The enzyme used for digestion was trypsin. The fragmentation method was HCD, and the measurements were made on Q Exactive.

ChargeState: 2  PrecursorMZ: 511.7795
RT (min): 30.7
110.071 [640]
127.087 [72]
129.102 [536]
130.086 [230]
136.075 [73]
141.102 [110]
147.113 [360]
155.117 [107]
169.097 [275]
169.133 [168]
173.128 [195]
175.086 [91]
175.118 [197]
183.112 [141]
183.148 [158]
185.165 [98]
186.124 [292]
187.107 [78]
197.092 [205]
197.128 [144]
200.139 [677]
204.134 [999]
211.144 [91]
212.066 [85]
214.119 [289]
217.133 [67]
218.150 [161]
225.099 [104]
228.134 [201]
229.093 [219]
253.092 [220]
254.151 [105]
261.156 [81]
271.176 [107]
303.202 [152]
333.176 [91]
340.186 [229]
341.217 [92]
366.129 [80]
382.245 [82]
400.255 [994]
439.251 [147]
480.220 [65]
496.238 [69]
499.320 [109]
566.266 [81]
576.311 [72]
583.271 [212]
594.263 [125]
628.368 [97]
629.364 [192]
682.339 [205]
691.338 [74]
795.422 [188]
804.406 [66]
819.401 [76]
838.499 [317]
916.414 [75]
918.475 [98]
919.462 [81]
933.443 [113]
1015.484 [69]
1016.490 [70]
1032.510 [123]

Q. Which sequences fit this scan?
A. NLLVSYDAK
Estimated probability: 99%
Also possible: none

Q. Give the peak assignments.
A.
200.139 a2
129.102 y1-H2O
147.113 y1
130.086 y1-NH3
583.271 y5
682.339 y6
228.134 b2
795.422 y7
218.150 y2
341.217 b3
333.176 y3
366.129 int. SYD
136.075 Y immonium
496.238 y4

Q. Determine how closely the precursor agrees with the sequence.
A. m/z calculated: 511.7795. Resulting error: 0.0 ppm.

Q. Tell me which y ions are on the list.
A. y1, y2, y3, y4, y5, y6 and y7.

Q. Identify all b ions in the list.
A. b2 and b3.

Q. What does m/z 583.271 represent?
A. Ion: y5. m/z: 583.271. Corresponds to the last 5 residues (SYDAK), charge 1+.